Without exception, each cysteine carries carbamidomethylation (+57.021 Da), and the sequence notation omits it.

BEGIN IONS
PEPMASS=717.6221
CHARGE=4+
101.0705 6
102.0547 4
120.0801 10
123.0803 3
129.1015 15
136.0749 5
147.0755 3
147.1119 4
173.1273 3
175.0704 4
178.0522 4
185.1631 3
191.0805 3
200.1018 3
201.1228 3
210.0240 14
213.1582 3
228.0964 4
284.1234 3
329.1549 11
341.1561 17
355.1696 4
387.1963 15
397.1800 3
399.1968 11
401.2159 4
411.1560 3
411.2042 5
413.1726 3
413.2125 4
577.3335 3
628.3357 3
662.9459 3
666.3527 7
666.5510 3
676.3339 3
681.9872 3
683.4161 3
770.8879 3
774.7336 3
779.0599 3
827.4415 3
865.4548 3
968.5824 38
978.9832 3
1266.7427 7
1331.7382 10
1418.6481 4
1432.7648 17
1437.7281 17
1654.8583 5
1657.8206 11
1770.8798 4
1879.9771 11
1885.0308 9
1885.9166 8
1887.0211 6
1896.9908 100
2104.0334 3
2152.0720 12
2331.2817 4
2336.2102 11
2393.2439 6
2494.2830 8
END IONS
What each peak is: y1 +K at 147.11; y9 at 968.58; y11++ +GQ at 577.33; y12 +L at 1266.74; y13++ +V at 683.42; y21+++ at 774.73; y22 +A at 2393.24; y23 +T at 2494.28; b2 +SS at 175.07; y1-H2O at 129.10; b3-H2O at 228.10; a2 at 147.08; imm. Q at 101.07; imm. E at 102.05
Candidates, best first:
1) SSAQTAGSDNK[Crotonyl]NCLVLGQPGEALVVRK (unlikely, 25%)
Precursor neutral mass: 2866.459 Da

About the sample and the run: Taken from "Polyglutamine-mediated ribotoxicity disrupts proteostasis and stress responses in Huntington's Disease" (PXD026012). The study covers Homo sapiens and Mus musculus. Conditions of this sample: method: HCD, Orbitrap MS/MS peak list (MaxQuant). The proteins underwent trypsin digestion. The peak lists were processed by MaxQuant, which moves fragments of known charge to their 1+ m/z.